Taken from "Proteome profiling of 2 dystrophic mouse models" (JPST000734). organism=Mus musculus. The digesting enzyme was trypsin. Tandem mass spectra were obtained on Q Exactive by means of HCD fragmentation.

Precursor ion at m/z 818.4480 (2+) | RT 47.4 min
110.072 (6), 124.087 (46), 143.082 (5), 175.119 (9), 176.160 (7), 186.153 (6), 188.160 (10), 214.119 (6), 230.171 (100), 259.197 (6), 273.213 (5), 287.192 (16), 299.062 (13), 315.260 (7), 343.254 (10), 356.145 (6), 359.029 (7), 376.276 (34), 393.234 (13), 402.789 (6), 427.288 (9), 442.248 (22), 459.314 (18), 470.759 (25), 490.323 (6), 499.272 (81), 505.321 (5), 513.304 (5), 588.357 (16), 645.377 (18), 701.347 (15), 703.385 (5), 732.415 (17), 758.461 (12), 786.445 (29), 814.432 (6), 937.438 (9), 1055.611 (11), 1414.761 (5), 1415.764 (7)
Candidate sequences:
  [+229.1629]-GPDW[+15.9949]ILGEM[+15.9949]K[+229.1629] [0.90]
Calculated mass: 1634.8744 Da
Precursor mass error: +4.3 ppm
Cleavages seen: 5 of 9
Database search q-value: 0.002
Protein: NADH dehydrogenase [ubiquinone] flavoprotein 1, mitochondrial (Ndufv1, Q91YT0)
Residues whose order the peaks leave open: P2-D3, L6-M9
Fragment assignments:
110.072 6 n/a
124.087 46 n/a
143.082 5 n/a
175.119 9 n/a
176.160 7 n/a
186.153 6 n/a
188.160 10 n/a
214.119 6 n/a
230.171 100 intact tag
259.197 6 a1
273.213 5 n/a
287.192 16 b1
299.062 13 n/a
315.260 7 n/a
343.254 10 n/a
356.145 6 n/a
359.029 7 n/a
376.276 34 y1
393.234 13 n/a
402.789 6 n/a
427.288 9 n/a
442.248 22 n/a
459.314 18 y2-CH4SO
470.759 25 n/a
490.323 6 n/a
499.272 81 b3
505.321 5 n/a
513.304 5 n/a
588.357 16 y3-CH4SO
645.377 18 y4-CH4SO
701.347 15 b4
703.385 5 n/a
732.415 17 n/a
758.461 12 y5-CH4SO
786.445 29 parent-CH4SO^2
814.432 6 b5
937.438 9 n/a
1055.611 11 n/a
1414.761 5 n/a
1415.764 7 n/a